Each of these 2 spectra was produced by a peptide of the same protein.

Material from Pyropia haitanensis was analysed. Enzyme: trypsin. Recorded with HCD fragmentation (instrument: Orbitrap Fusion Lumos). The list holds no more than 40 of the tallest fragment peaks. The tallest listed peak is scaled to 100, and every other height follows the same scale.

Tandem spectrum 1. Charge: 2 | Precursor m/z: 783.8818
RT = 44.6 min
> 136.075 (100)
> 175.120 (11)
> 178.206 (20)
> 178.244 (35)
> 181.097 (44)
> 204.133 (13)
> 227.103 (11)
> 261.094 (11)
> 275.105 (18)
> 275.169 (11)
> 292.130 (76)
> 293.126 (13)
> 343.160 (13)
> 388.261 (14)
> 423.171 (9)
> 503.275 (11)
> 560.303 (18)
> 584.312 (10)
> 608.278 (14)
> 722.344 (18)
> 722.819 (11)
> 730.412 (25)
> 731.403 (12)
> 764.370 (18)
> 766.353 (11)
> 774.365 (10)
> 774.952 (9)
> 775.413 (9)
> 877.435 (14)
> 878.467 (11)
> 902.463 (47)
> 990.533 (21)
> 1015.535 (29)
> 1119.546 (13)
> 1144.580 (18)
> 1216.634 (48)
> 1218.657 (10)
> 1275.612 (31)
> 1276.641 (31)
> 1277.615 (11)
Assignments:
y2 +GK: 204.133
y3 +A: 275.169
y4 +L: 388.261
y5 +D: 503.275
y6 +G: 560.303
y8 +GL: 730.412
y10 +GN[Deamidated]: 902.463
y11 +I: 1015.535
y12 +E: 1144.580
y13 +M: 1275.612
b2 +YQ: 292.130
b3 +M: 423.171
b2-17: 275.105
int. IGN[Deamidated]G: 343.160
immonium Y: 136.075
Peptide call: YQMEIGN[Deamidated]GLGDLAGK (probable)

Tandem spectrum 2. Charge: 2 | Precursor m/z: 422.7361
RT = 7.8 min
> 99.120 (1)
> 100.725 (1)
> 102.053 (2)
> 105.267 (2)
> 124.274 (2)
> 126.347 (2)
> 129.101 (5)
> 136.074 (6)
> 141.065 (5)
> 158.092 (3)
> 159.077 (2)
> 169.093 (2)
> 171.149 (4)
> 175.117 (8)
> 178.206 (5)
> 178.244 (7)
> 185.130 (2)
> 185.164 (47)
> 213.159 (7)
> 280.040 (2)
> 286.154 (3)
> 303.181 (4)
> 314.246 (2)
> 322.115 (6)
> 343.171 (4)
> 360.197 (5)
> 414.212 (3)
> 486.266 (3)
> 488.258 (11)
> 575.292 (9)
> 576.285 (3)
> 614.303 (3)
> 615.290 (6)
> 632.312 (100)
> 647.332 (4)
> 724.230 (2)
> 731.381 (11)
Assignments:
y1 +R: 175.117
y3 +GA: 303.181
y4 +G: 360.197
y6 +GA: 488.258
y7 +S: 575.292
y8 +G: 632.312
y9 +V: 731.381
b2 +LV: 213.159
y1-17: 158.092
y3-17: 286.154
y4-17: 343.171
y5-17: 414.212
y8-18: 614.303
y8-17: 615.290
a2: 185.164
Peptide call: LVGSGAGGAR (secure)

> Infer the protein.
Uncharacterized protein (I4F81_007035, A0ACC3C3F5, Pyropia yezoensis).

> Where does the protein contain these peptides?
LVGSGAGGAR (261-270), YQMEIGNGLGDLAGK (354-368).

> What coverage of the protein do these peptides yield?
25 of its 405 residues (6%).